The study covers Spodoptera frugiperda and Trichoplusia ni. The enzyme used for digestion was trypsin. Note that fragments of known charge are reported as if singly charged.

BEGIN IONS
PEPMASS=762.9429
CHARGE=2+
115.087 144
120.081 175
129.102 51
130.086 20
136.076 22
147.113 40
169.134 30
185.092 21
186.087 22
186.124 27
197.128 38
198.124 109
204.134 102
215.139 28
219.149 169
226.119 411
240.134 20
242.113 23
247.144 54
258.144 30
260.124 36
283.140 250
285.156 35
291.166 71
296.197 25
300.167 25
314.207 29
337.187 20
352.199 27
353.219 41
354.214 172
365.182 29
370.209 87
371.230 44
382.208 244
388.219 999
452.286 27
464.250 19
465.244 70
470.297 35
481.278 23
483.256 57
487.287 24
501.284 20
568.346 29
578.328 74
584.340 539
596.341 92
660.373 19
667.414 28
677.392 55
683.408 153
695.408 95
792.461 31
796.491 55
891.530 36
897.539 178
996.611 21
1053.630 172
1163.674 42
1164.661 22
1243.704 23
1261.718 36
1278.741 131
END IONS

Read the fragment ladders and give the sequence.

Precursor neutral mass is 1523.871 Da (m/z 762.9429, charge state 2+).

y ladder, starting at 19.018 for water plus a proton, read from the C-terminus:
y1 147.113: +128.095 = K
y2 204.134: +57.021 = G
y3 291.166: +87.032 = S
y4 388.219: +97.053 = P
y5 487.287: +99.068 = V
y6 584.340: +97.053 = P
y7 683.408: +99.068 = V
y8 796.491: +113.083 = L/I
y9 897.539: +101.048 = T
y10 996.611: +99.072 = V
y11 1053.630: +57.019 = G
y13 1278.741: +225.111 = possibly P + Q (order not shown)
Step from the final y ion to the whole peptide (MH+): 246.14 = possibly F + V (order not shown)

Sequence with mass gaps: [246.14 Da][225.111 Da]GVTLVPVPSGK. Any L could be I.

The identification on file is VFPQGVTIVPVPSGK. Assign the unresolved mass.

Gap 246.14 -> VF (246.137)
Gap 225.111 -> PQ (225.111)
The peptide's calculated mass is 1523.871 Da.

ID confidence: near certain
What each peak is:
| m/z | ion |
|---|---|
| 388.22 | y4 |
| 584.34 | y6 |
| 226.12 | int. PQ |
| 283.14 | int. PQG |
| 382.21 | int. PQGV |
| 897.54 | y9 |
| 120.08 | Imm-F |
| 1053.63 | y11 |
| 219.15 | a2 |
| 683.41 | y7 |
| 1278.74 | y13 |
| 198.12 | int. PQ-CO |
| 204.13 | y2 |
| 596.34 | int. PQGVTI |
| 370.21 | y4-H2O |
| 291.17 | y3 |
| 483.26 | int. PQGVT |
| 796.49 | y8 |
| 247.14 | b2 |
| 129.10 | y1-H2O |
| 371.23 | int. GVTI |
| 1163.67 | y12-H2O |
| 147.11 | y1 |
| 197.13 | int. VP |
| 1261.72 | y13-NH3 |
| 285.16 | int. QGV |
| 169.13 | int. VP-CO |
| 258.14 | int. GVT |
| 314.21 | int. VTI |
| 215.14 | int. TI |
| 186.12 | y2-H2O |
| 296.20 | int. VPV |
| 487.29 | y5 |
| 242.11 | int. PSG |
| 186.09 | int. QG |
| 1164.66 | y12-NH3 |
| 185.09 | int. PS |
| 996.61 | y10 |
| 130.09 | y1-NH3 |
| 240.13 | int. GVT-H2O |